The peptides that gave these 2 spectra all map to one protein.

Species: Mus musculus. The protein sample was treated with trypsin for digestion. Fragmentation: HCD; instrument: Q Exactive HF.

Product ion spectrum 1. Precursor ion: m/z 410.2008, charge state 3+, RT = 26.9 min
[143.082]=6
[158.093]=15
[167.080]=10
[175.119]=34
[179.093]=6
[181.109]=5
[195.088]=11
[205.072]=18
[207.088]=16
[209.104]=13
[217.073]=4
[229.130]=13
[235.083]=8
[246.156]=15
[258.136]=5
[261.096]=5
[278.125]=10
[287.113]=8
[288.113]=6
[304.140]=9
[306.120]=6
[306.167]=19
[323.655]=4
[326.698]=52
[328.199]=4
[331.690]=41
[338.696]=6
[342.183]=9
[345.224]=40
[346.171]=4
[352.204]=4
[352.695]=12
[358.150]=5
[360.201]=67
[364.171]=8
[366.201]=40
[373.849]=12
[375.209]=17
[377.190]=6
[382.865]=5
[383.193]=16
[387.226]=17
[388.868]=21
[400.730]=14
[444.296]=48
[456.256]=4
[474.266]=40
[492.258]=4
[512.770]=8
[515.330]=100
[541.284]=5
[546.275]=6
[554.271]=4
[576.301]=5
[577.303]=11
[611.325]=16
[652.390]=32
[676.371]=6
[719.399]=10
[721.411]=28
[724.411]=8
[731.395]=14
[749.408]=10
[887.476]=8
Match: M[Oxidation]GHYLHEVAR (98%)
Fragment matches: 474.266 y4 | 345.224 y3 | 175.119 y1 | 388.868 prec-CH4SO³⁺ | 306.167 y5²⁺ | 611.325 y5 | 158.093 y1-NH3 | 246.156 y2 | 229.130 y2-NH3 | 278.125 b3-CH4SO | 342.183 y8³⁺ | 887.476 y7 | 724.411 y6 | 512.770 y8²⁺ | 358.150 int. GHY | 541.284 y9²⁺ | 328.199 y3-NH3 | 554.271 b5-CH4SO | 456.256 y4-H2O

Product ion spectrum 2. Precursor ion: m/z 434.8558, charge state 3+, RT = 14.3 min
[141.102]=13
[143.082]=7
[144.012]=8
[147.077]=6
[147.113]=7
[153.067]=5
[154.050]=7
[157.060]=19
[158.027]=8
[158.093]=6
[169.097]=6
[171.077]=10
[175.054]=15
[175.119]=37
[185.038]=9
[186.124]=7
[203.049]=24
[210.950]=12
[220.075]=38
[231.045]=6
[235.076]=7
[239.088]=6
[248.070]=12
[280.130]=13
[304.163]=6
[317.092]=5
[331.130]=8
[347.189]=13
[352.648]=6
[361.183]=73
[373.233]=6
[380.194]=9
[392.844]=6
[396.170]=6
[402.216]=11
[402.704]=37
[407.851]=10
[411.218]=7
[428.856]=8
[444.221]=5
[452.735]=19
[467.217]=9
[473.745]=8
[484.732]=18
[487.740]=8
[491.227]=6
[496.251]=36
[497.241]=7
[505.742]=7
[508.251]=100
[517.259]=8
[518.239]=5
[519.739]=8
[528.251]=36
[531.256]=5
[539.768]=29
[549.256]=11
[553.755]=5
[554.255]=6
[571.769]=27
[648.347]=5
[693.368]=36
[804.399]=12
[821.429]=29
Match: C[Carbamidomethyl]SSM[Oxidation]QK[Carbamidomethyl]FGER (90%)
Fragment matches: 508.251 y4 | 361.183 y3 | 220.075 a2 | 175.119 y1 | 402.704 y6-NH3²⁺ | 693.368 y5 | 528.251 y8²⁺ | 496.251 y8-CH4SO²⁺ | 821.429 y6 | 539.768 y9-CH4SO²⁺ | 571.769 y9²⁺ | 452.735 y7-CH4SO²⁺ | 484.732 y7²⁺ | 347.189 y5²⁺ | 804.399 y6-NH3 | 248.070 b2 | 402.216 y6-H2O²⁺ | 428.856 prec-H2O³⁺ | 519.739 y8-NH3²⁺ | 235.076 int. SM[Oxidation] | 411.218 y6²⁺ | 158.093 y1-NH3 | 491.227 y4-NH3 | 304.163 y2 | 317.092 b3-H2O

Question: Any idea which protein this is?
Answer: Albumin (Alb, P07724).

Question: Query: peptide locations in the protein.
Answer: MGHYLHEVAR (159-168), CSSMQKFGER (224-233).

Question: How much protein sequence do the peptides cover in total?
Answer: 20 of 608 residues, which is 3%.